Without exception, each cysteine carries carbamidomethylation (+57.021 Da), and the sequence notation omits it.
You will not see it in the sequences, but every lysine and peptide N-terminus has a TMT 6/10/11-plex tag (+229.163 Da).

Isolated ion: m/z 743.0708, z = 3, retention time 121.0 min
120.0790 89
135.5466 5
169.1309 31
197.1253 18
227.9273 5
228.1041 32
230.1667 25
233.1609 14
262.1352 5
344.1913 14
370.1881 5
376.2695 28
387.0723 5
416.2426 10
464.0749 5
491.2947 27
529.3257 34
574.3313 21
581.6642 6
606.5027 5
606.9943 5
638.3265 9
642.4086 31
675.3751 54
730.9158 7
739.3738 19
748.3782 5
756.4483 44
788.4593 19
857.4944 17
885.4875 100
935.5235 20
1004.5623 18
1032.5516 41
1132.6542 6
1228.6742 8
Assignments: 885.4875 is b5 | 120.0790 is imm(F) | 675.3751 is y4-CH4SO | 756.4483 is b4 | 1032.5516 is b6 | 529.3257 is b2 | 169.1309 is internal-PV-CO | 642.4086 is b3 | 376.2695 is y1 | 491.2947 is y2 | 230.1667 is whole tag | 574.3313 is y3-CH4SO | 935.5235 is y6-CH4SO | 788.4593 is y5-CH4SO | 739.3738 is y4 | 197.1253 is internal-PV | 1004.5623 is a6 | 857.4944 is a5 | 344.1913 is internal-FPV | 416.2426 is b1 | 638.3265 is y3 | 1228.6742 is b8 | 370.1881 is y4^2
Putative IDs:
1) WLLNEFPVFITM(+15.99)DK	99%
PTMs: oxidation on M12 | Calculated monoisotopic mass: 2226.2164 Da | Error: -11.6 ppm | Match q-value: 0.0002 | Source protein: Contactin-1 (Cntn1, P12960) | Location: 172-185 | Taxon: Mus musculus | Neutral mass: 2226.191 Da

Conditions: The analysed material came from Mus musculus. The sample: run type: fraction series; material: striatum; mixed conditions: vehicle + L-dopa and sitagliptin + L-dopa; fraction: fraction 07. The peptides come from proteins digested with trypsin. The peptide ions were fragmented by HCD; the mass spectrometer was Orbitrap Exploris 240.